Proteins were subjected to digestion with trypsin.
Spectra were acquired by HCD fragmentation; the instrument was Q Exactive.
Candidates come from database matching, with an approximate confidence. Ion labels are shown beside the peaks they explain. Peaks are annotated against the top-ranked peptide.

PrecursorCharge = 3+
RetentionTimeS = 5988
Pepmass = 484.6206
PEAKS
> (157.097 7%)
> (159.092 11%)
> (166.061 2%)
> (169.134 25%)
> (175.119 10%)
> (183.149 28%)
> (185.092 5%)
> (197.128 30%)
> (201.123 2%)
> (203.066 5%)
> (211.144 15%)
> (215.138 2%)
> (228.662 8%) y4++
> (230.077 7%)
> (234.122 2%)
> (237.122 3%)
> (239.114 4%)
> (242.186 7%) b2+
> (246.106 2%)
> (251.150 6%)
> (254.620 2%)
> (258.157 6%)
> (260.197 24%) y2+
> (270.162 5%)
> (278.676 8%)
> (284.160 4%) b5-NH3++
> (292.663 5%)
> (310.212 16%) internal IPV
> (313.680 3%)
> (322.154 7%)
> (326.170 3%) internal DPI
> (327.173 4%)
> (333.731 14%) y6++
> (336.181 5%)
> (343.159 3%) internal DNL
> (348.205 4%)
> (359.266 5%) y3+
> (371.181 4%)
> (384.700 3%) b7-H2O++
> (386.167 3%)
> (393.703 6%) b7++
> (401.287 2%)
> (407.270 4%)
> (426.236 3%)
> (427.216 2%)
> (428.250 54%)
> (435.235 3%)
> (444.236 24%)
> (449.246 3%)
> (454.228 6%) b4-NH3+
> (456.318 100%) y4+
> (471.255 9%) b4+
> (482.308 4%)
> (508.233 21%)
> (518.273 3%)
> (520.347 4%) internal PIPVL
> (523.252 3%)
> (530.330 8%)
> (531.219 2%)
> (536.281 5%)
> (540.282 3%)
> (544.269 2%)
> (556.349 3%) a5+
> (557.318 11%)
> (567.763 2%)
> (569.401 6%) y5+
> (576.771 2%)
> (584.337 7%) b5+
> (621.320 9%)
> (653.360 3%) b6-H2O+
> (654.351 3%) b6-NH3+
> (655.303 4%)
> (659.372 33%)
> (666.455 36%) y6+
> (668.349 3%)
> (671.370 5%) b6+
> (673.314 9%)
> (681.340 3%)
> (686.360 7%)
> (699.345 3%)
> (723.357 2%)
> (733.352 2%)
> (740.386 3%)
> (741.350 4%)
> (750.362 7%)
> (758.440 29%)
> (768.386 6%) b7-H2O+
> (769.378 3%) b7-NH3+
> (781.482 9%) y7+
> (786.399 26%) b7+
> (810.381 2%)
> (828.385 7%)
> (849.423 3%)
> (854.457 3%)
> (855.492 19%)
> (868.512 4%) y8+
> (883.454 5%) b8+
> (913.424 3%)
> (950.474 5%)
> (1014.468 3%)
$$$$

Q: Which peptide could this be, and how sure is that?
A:
1. LKDNLSDPIPVLK (confidence 99%)

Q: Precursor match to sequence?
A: The mass error is +0.3 ppm, as the calculated m/z is 484.6205.

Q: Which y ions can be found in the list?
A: y2, y3, y4, y5, y6, y7 and y8.

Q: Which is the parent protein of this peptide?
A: Heterodisulfide reductase subunit B (hdrB, O66718), residues 314 to 326.